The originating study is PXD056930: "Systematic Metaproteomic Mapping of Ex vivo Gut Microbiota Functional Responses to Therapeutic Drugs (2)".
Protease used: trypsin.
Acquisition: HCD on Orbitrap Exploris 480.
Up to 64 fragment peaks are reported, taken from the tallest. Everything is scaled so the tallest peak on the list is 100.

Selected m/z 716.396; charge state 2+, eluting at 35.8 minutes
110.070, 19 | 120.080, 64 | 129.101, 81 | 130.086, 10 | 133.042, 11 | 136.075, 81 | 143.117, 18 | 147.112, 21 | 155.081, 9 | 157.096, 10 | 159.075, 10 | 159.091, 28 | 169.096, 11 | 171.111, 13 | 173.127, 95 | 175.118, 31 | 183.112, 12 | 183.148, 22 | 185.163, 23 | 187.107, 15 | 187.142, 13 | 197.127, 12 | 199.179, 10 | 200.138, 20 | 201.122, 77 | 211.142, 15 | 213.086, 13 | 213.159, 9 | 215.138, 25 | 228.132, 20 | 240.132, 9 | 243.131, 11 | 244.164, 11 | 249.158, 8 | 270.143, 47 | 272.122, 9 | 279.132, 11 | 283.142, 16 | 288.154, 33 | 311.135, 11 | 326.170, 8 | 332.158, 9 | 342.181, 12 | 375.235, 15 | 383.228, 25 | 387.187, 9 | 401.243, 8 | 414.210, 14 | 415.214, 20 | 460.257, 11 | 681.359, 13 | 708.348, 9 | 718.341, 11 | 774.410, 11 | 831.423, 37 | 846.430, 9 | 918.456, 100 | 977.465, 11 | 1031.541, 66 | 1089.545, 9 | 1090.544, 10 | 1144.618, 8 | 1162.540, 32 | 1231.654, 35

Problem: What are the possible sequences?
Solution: TVSIISGGNIDLSR
How sure: high
Alternatives: TVSLISGGNIDLSR - very low

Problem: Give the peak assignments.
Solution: [(175.118, "y1+"), (375.235, "y3+"), (774.410, "y7+"), (831.423, "y8+"), (918.456, "y9+"), (1031.541, "y10+"), (1144.618, "y11+"), (1231.654, "y12+"), (201.122, "b2+"), (288.154, "b3+"), (401.243, "b4+"), (183.112, "b2-H2O+"), (270.143, "b3-H2O+"), (383.228, "b4-H2O+"), (173.127, "a2+"), (169.096, "internal-VS-H2O"), (187.107, "internal-VS"), (200.138, "internal-NI-CO"), (228.132, "internal-NI")]

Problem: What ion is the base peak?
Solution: Peak m/z 918.456 -> y9+: the last 9 residues (SGGNIDLSR), charge 1+.

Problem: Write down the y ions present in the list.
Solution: y1, y3, y7, y8, y9, y10, y11 and y12.